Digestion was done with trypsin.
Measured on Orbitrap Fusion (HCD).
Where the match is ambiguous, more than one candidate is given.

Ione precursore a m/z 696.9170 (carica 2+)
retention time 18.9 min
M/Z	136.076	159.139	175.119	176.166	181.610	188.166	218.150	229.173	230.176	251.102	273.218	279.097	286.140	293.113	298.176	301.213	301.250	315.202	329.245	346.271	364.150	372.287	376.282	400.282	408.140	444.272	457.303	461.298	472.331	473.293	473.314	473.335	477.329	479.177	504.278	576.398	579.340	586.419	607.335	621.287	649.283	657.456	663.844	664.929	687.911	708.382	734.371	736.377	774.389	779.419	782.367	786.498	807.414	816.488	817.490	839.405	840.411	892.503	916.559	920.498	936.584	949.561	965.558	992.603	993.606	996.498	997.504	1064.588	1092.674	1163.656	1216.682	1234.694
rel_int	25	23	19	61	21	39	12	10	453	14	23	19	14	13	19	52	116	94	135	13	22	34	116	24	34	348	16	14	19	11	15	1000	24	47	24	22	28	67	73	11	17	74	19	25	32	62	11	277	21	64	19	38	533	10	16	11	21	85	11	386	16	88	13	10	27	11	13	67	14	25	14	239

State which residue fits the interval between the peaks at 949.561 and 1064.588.
The spacing of 115.027 matches aspartate (D), whose residue mass is 115.027.

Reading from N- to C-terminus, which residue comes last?
Lysine, K.

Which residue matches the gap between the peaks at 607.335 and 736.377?
A residue mass of 129.043, that of glutamate (E), matches the observed gap of 129.042.

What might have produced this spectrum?
1. [+229.1629]-VDYEAIPK[+229.1629] (prob. 0.99)

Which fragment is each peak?
136.076: immonium Y, 301.250: a1, 329.245: b1, 376.282: y1, 444.272: b2, 473.335: y2, 579.340: a3, 586.419: y3, 607.335: b3, 657.456: y4, 687.911: precursor-H2O²⁺, 708.382: a4, 736.377: b4, 779.419: a5, 786.498: y5, 807.414: b5, 892.503: a6, 920.498: b6, 949.561: y6, 1064.588: y7

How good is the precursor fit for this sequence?
Theoretical m/z 696.9106; mass error +9.2 ppm.

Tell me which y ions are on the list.
y1, y2, y3, y4, y5, y6 and y7.

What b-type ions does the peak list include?
b1, b2, b3, b4, b5 and b6.

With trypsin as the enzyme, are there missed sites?
It has none.